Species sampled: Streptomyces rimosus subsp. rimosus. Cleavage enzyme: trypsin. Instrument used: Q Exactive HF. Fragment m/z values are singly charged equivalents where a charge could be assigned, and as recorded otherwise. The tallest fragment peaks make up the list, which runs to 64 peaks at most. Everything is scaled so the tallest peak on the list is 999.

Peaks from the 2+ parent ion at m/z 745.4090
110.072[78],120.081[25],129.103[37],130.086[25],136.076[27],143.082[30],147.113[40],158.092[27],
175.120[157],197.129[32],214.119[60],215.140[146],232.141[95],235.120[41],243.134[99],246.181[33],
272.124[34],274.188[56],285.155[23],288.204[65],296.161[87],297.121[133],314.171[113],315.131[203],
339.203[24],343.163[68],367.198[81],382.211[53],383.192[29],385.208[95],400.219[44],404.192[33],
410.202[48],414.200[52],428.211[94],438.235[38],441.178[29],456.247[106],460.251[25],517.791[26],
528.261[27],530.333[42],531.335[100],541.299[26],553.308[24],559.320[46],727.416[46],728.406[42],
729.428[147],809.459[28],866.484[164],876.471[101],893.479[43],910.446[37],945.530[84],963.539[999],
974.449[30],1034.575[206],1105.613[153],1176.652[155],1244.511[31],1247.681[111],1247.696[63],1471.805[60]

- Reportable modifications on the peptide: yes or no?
  No modification to report.

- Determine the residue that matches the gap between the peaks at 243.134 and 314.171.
  Taking the difference yields 71.037, in agreement with alanine (A), residue mass 71.037.

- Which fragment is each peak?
  110.072 = immonium H, 143.082 = int AA, 158.092 = y1-NH3, 175.120 = y1, 214.119 = int AAA, 215.140 = a2, 232.141 = y2, 235.120 = int PH, 243.134 = b2, 285.155 = int AAAA, 296.161 = b3-H2O, 314.171 = b3, 367.198 = b4-H2O, 385.208 = b4, 438.235 = b5-H2O, 456.247 = b5, 460.251 = y4, 517.791 = y10++, 553.308 = y11++, 559.320 = y5, 729.428 = y7, 866.484 = y8, 945.530 = y9-H2O, 963.539 = y9, 1034.575 = y10, 1105.613 = y11, 1176.652 = y12, 1247.681 = y13

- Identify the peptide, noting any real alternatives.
  EIAAAAPHGIVVEGR - confident

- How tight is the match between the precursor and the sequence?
  The theoretical m/z is 745.4097, which gives an error of -1.0 ppm.

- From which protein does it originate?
  Cytidylate kinase (cmk, A0ABY3ZAQ7), residues 125 to 139.